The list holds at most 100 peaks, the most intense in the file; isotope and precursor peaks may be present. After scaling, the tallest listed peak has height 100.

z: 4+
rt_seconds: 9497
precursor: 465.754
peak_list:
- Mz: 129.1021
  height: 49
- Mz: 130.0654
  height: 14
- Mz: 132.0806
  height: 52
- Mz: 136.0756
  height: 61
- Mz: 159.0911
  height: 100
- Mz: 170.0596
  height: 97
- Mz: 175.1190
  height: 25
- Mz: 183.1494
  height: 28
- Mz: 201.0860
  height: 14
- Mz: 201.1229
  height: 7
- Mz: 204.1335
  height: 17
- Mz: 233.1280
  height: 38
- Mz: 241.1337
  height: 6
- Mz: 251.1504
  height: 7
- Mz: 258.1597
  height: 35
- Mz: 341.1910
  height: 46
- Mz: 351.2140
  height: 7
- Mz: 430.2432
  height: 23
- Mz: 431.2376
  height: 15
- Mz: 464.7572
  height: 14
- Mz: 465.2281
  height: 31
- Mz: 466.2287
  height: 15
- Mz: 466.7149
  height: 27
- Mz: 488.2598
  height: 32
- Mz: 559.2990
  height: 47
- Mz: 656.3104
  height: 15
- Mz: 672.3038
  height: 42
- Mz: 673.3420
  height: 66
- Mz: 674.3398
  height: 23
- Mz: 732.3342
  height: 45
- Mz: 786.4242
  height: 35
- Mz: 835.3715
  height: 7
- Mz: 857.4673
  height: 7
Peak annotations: 129.1021 y1-H2O, 159.0911 immonium W, 201.0860 AE internal, 204.1335 y2, 251.1504 LH internal, 258.1597 a2, 341.1910 y3, 488.2598 y4, 559.2990 y5, 656.3104 y6-NH3, 673.3420 y6, 674.3398 y6 13C, 786.4242 y7
Likeliest peptide: WVLHPIGAAELNAFHGK
Match confidence: 0.90
Close rivals: none
Formula: C88H130N24O21
Calculated mass: 1858.9842 Da
Cleavages seen: 6 of 16
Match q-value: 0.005
Residues the ladder does not order: W1-E10, G16-K17

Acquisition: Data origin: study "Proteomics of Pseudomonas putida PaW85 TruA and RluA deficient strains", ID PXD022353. Species sampled: Pseudomonas putida KT2440. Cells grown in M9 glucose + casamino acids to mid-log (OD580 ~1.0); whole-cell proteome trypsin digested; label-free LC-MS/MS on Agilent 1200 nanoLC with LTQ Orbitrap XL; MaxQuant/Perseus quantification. Conditions of this sample: strain: PaW85 (KT2440 isogenic); material: whole cells; genotype: wild type; medium: M9 glucose + casamino acids; time: mid-log phase. Protein cleavage by trypsin. Acquisition was done on LTQ Orbitrap XL.